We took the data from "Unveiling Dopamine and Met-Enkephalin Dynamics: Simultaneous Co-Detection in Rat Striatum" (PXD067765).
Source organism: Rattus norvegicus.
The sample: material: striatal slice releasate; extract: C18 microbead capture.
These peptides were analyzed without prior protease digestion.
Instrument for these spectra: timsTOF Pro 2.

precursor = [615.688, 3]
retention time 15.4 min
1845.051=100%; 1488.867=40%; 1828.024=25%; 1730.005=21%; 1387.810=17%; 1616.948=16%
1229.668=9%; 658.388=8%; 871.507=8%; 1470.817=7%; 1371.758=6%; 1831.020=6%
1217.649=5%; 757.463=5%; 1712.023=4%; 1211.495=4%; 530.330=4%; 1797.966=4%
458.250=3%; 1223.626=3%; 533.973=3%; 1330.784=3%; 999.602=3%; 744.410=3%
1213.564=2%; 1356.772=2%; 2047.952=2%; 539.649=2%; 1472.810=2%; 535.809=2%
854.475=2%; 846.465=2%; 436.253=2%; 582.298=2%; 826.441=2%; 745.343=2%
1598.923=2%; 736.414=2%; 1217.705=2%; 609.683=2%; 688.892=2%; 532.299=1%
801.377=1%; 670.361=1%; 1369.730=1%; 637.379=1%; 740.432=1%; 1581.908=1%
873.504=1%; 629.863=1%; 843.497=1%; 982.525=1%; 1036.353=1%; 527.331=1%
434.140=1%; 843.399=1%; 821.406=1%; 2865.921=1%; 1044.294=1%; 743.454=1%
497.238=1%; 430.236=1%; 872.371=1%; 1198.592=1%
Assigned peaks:
| m/z | ion |
|---|---|
| 530.330 | y4 |
| 658.388 | y5 |
| 757.463 | y6 |
| 871.507 | y7 |
| 436.253 | y7^2 |
| 999.602 | y8 |
| 535.809 | y9^2 |
| 1217.705 | y10 |
| 1330.784 | y11 |
| 1387.810 | y12 |
| 1488.867 | y13 |
| 1616.948 | y14 |
| 539.649 | y14^3 |
| 1730.005 | y15 |
| 458.250 | b4 |
| 846.465 | b8 |
| 740.432 | y6-NH3 |
| 854.475 | y7-NH3 |
| 1470.817 | y13-H2O |
| 736.414 | y13-NH3^2 |
| 1598.923 | y14-H2O |
| 1712.023 | y15-H2O |
| 1581.908 | b14-H2O |
| 609.683 | precursor-H2O^3 |
| 1845.051 | precursor |
Peptide call: DIKTGIFAKNVQKRLN [almost certain]
Elemental formula: C82H141N25O23; Cleavages seen: 12 of 15; Precursor neutral mass: 1844.042 Da; Order not shown by the fragments: K13-N16